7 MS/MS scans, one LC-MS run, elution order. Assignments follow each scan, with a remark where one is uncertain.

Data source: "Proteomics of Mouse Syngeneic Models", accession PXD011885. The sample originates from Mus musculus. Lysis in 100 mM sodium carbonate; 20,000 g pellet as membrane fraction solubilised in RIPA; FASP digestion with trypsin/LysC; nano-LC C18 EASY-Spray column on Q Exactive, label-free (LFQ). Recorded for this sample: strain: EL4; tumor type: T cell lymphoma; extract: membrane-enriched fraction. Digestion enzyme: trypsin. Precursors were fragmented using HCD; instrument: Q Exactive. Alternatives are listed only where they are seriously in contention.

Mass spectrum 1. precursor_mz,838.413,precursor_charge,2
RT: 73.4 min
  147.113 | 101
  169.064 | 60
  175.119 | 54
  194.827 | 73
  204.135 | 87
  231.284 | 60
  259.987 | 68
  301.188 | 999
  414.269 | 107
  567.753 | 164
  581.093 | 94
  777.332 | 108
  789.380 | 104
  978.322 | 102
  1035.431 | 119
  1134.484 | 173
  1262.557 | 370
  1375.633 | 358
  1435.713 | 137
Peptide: YSSAIAIHWSSGDPGK (prob. 60%)
Assignments: 301.188 [y3] | 1375.633 [b13] | 147.113 [y1] | 204.135 [y2]

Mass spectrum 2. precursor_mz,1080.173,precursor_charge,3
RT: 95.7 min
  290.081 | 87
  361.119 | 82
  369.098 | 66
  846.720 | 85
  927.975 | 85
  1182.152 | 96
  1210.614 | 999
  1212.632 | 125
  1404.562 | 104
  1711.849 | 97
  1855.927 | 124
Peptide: C(+57.02)EAEEAEPPAATQPQTSETQISHLLESER (prob. 60%)
Assignments: 1210.614 [y22^2] | 290.081 [b2] | 927.975 [y16^2] | 361.119 [b3]

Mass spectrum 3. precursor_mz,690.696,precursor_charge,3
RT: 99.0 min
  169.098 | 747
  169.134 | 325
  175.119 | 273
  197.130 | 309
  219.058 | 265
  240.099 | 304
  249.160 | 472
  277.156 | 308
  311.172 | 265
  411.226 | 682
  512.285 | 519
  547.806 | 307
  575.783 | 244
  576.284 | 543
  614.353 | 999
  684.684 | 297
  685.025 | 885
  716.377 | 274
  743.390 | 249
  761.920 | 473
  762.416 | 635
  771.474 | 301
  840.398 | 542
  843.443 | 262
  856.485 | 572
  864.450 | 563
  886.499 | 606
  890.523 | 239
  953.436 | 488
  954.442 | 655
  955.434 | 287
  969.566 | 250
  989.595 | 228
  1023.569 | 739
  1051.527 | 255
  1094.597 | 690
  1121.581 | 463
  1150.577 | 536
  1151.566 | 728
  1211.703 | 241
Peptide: QQQYSDLLAHDQLLLER (prob. 90%)
Share of listed intensity explained: 35% | Organism: Mus musculus | Residues the ladder does not order: S5-L8, Q12-E16
Assignments: 685.025 [parent-NH3^3] | 1023.569 [y8] | 1094.597 [y9] | 762.416 [y13^2+i] | 886.499 [y7] | 512.285 [y8^2] | 761.920 [y13^2] | 547.806 [y9^2] | 240.099 [b2-NH3] | 771.474 [y6] | 684.684 [parent-H2O^3] | 175.119 [y1] | 843.443 [y14^2]

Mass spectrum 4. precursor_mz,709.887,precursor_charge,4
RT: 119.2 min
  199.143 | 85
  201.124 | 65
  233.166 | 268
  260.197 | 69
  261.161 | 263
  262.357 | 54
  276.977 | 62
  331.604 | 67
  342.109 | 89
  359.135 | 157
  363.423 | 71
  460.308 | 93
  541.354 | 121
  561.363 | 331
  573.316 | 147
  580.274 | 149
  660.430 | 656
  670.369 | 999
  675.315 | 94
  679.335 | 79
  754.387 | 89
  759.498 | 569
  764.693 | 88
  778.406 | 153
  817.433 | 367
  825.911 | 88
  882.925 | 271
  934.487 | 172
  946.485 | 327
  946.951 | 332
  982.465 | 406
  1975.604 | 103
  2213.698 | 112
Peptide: LFLNEDDKPHNPMVNAGAIVVTSLIK as its M+1 isotope (prob. 90%)
Share of listed intensity explained: 50% | Residues the ladder does not order: L1-F2, L3-V14, A16-G17, S23-L24, I25-K26
Assignments: 660.430 [y6] | 759.498 [y7] | 982.465 [b18^2] | 946.951 [b17^2] | 561.363 [y5] | 882.925 [b15^2] | 233.166 [a2] | 261.161 [b2] | 460.308 [y4] | 825.911 [b14^2] | 199.143 [int(VV)] | 260.197 [y2] | 201.124 [int(VT)]

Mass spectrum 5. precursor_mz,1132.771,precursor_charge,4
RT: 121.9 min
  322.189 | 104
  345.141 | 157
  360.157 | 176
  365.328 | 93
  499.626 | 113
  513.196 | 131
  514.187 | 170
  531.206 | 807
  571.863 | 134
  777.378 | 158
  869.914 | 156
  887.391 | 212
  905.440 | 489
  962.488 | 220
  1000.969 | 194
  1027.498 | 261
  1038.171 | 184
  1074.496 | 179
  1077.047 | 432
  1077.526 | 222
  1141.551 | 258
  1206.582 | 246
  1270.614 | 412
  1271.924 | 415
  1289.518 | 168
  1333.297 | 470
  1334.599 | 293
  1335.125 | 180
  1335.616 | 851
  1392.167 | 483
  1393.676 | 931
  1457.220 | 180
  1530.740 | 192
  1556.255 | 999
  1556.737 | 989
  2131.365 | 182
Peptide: ADSQEPSPFDSQQPTMLEEEEVMIAHAHPQEVYNEYVPR (prob. 90%)
Share of listed intensity explained: 60% | Organism: Mus musculus | Residues the ladder does not order: A1-E5, P6-S7, P8-Q12, P14-L17, M23-I24, H26-A27, P29-Y33, N34-R39
Assignments: 1556.255 [y26^2] | 1393.676 [y11] | 531.206 [b5] | 905.440 [y15^2] | 1333.297 [y34^3] | 1077.047 [y18^2] | 1271.924 [y32^3] | 1270.614 [y21^2] | 1027.498 [y17^2] | 1141.551 [y19^2] | 1530.740 [y12] | 1335.125 [y22^2] | 360.157 [int(PFD)] | 514.187 [b5-NH3] | 1289.518 [b12] | 777.378 [y6] | 345.141 [int(SQE)] | 869.914 [y14^2] | 513.196 [b5-H2O] | 322.189 [int(IAH)]

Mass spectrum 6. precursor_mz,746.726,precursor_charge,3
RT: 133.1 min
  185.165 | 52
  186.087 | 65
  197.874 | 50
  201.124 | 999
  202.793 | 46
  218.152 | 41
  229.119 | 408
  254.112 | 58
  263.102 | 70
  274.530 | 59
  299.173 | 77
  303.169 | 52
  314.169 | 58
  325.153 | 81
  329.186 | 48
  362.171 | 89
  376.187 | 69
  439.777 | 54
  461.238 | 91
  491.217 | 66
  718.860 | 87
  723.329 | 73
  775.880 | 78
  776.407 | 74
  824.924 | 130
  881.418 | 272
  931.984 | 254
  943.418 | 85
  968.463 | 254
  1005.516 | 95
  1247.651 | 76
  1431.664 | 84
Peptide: DLFDVVIVQAEKPNFFNDK (prob. 90%)
Share of listed intensity explained: 69% | Residues the ladder does not order: D1-L2, V6-I7, V8-K12, P13-F16, N17-K19
Assignments: 201.124 [a2] | 229.119 [b2] | 881.418 [y7] | 931.984 [b16^2] | 824.924 [y14^2] | 1005.516 [y17^2] | 461.238 [int(FDVV)] | 362.171 [int(FDV)] | 718.860 [y12^2] | 299.173 [int(VQA)] | 776.407 [b14-NH3^2] | 263.102 [int(FD)] | 376.187 [b3] | 491.217 [b4] | 314.169 [int(DVV)]

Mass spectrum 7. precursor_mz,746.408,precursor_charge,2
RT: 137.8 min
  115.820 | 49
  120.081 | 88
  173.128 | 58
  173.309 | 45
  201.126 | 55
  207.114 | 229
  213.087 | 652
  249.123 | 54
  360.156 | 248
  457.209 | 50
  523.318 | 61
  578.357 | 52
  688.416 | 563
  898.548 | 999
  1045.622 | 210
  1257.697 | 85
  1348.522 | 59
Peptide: SFPDFPIPGVLFR (prob. 90%)
Share of listed intensity explained: 90% | Organism: Mus musculus | Residues the ladder does not order: S1-F2, P3-D4, P6-I7, P8-R13
Assignments: 898.548 [y8] | 213.087 [int(PD)] | 688.416 [y6] | 360.156 [int(FPD)] | 207.114 [a2] | 1045.622 [y9] | 120.081 [Imm-F] | 1257.697 [y11] | 523.318 [y9^2] | 457.209 [int(PDFP)]